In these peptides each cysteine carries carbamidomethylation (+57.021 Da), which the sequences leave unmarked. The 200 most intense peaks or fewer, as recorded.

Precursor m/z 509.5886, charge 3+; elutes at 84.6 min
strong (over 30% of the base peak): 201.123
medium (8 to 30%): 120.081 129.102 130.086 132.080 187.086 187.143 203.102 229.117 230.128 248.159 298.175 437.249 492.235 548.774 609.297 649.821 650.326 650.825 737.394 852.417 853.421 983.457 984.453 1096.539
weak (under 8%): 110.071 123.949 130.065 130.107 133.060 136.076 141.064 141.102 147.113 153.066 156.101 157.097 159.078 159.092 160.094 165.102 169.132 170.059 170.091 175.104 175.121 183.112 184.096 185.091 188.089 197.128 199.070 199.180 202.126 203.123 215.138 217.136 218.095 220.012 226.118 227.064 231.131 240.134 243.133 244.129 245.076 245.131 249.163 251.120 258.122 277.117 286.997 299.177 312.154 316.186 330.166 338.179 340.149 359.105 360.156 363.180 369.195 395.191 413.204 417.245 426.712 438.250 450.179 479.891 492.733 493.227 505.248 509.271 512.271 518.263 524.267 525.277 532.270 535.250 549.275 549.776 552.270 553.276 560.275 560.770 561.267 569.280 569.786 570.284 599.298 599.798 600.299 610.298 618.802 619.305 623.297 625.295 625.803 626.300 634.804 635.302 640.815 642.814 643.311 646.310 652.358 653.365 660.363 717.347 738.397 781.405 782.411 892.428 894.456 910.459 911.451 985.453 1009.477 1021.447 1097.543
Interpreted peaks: 136.076 = imm Y; 175.121 = y1; 185.091 = int(TT-18); 187.143 = int(IT-28); 197.128 = int(IT-18); 201.123 = a2; 202.126 = a2 isotope; 203.102 = int(TT); 215.138 = int(IT); 217.136 = int(LM-28); 229.117 = b2; 244.129 = int(DK); 245.131 = int(LM); 298.175 = int(ITT-18); 299.177 = int(ITT-18) isotope; 312.154 = b3-18; 316.186 = int(ITT); 330.166 = b3; 338.179 = y2; 360.156 = int(LMD); 413.204 = b4-18; 426.712 = y7^2; 437.249 = y3; 438.250 = y3 isotope; 492.235 = y8^2; 492.733 = y8^2 isotope; 535.250 = y4-17; 548.774 = y9^2; 549.275 = y9^2 isotope; 549.776 = y9^2 2nd isotope; 552.270 = y4; 599.298 = y10^2; 599.798 = y10^2 isotope; 600.299 = y10^2 2nd isotope; 609.297 = y5; 610.298 = y5 isotope; 640.815 = y11-18^2; 649.821 = y11^2; 650.326 = y11^2 isotope; 650.825 = y11^2 2nd isotope; 737.394 = y6; 738.397 = y6 isotope; 852.417 = y7; 853.421 = y7 isotope; 983.457 = y8; 984.453 = y8 isotope; 985.453 = y8 2nd isotope; 1096.539 = y9; 1097.543 = y9 isotope
Sequence: DITTLMDKGDVYR
Posterior probability: 0.99
Modified residues: none
Molecular formula: C65H107N17O23S
Calculated monoisotopic mass: 1525.7446 Da
Bonds covered: 11 of 12
Protein's organism: Bacillus atrophaeus
Neutral mass: 1525.744 Da
Order not fixed by the main ion series: D1-I2

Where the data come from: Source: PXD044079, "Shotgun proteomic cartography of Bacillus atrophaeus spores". Sample organism: Bacillus atrophaeus ATCC 9372. Conditions of this sample: strain: ATCC 9372; material: spores; extract: SDS-PAGE single band, trypsin digest. Enzyme used for proteolysis: trypsin. The instrument in this experiment was Q Exactive HF.